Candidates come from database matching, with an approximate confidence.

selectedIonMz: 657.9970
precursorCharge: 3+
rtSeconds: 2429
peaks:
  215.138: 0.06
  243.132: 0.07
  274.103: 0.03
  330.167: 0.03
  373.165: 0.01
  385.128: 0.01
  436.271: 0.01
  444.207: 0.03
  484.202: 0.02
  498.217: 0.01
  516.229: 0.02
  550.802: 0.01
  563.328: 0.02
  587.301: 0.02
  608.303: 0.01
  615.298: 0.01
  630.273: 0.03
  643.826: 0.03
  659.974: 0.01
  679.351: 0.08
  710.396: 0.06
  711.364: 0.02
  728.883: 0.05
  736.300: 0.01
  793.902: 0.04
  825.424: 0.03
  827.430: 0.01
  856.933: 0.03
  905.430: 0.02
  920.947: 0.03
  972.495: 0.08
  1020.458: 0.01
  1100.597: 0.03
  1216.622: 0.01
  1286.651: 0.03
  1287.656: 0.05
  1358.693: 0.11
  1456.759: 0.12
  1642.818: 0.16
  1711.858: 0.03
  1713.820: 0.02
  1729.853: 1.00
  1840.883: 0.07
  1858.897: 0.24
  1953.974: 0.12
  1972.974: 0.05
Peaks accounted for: 563.328 = y4, 710.396 = y5 +F, 825.424 = y6 +D, 972.495 = y7 +F, 1100.597 = y8 +K, 550.802 = y8^2, 608.303 = y9^2 +D, 1286.651 = y10 +A, 643.826 = y10^2, 679.351 = y11^2 +A, 1456.759 = y12 +V, 728.883 = y12^2, 1642.818 = y14 +GE, 1729.853 = y15 +S, 1858.897 = y16 +E, 243.132 = b2 +LE, 330.167 = b3 +S, 516.229 = b5 +GE, 615.298 = b6 +V, 1711.858 = y15-18, 1840.883 = y16-18, 920.947 = y16-18^2, 498.217 = b5-18, 215.138 = a2, 587.301 = a6, 274.103 = int. ESG
First choice: LESGEVAADKFDFQFLR, 0.99
Mods: none
Theoretical neutral mass: 1970.9738 Da
Precursor error: -2.3 ppm
Bond coverage: 12 of 16
Source protein: Conserved hypothetical membrane protein (CCNA_03532, A0A0H3CDJ6)
Location: 390-406
Taxon: Caulobacter vibrioides
Precursor neutral mass: 1970.969 Da
Residues whose order the peaks leave open: G4-E5, Q14-R17

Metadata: The sample was sourced from Caulobacter vibrioides NA1000. Conditions of this sample: strain: NA1000; material: whole cells. Enzymatic digestion was performed using trypsin. The instrument was timsTOF Pro.